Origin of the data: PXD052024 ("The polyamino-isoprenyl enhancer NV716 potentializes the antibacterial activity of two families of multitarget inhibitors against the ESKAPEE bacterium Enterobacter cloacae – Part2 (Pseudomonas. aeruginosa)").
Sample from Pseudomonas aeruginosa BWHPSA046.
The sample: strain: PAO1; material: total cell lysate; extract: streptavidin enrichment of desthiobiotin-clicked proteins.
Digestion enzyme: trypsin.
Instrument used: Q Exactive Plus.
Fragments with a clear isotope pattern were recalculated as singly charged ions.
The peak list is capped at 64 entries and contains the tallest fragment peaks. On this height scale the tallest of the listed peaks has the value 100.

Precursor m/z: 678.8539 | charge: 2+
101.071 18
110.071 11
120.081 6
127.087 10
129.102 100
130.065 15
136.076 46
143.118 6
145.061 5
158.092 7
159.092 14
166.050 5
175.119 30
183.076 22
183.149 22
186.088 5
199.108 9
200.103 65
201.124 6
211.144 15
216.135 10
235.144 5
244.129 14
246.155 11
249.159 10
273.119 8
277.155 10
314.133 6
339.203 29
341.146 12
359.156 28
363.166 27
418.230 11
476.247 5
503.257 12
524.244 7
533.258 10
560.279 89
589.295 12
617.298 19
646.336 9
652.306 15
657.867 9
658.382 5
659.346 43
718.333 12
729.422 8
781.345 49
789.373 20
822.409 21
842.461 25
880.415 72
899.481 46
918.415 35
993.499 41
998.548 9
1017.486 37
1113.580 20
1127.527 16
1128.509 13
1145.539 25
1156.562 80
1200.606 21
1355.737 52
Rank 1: [Carbamidomethyl]-VSDVGPVIDAEAK
Conf.: favoured
Neutral mass: 1355.693 Da
Peak annotations: a1 at 129.102 | y9 at 899.481 | b3 at 359.156 | y8 at 842.461 | y12 at 1200.606 | y11 at 1113.580 | b2 at 244.129 | b3-H2O at 341.146 | y4 at 418.230 | y5 at 533.258 | a2 at 216.135 | y6 at 646.336 | y10 at 998.548 | y2-NH3 at 201.124